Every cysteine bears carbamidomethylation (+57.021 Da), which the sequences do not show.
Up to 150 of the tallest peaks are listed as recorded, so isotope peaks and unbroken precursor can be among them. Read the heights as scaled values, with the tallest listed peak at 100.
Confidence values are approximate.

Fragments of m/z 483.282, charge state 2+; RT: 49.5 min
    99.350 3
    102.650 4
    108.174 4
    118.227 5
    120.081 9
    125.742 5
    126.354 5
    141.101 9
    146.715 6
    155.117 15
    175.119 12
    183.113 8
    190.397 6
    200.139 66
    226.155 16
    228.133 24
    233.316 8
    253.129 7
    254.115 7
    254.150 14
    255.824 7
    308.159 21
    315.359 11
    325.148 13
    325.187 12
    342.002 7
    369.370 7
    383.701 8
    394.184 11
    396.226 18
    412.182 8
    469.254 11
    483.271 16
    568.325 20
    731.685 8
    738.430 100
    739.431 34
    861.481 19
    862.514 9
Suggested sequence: NLGLVFFR (confidence 0.98)
Modifications: none; Intensity explained: 48%; Backbone bonds with an ion: 4 of 7; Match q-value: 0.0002; Precursor neutral mass: 964.549 Da; Residues the ladder does not order: N1-L2, G3-L4
Ions assigned:
- 738.430: y6
- 200.139: a2
- 739.431: y6 isotope
- 228.133: b2
- 568.325: y4
- 175.119: y1
- 469.254: y3
- 120.081: imm. F

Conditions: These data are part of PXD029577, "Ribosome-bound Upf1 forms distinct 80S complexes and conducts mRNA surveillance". Source organism: Saccharomyces cerevisiae. RNase I-digested lysates; anti-FLAG immunopurification of ribosomes; sucrose cushion pelleting; short SDS-PAGE, in-gel trypsin digestion; nanoLC C18 reversed-phase, 60 min gradient; data-dependent HCD MS/MS on Orbitrap Fusion Lumos or Q Exactive. Proteins were digested with trypsin.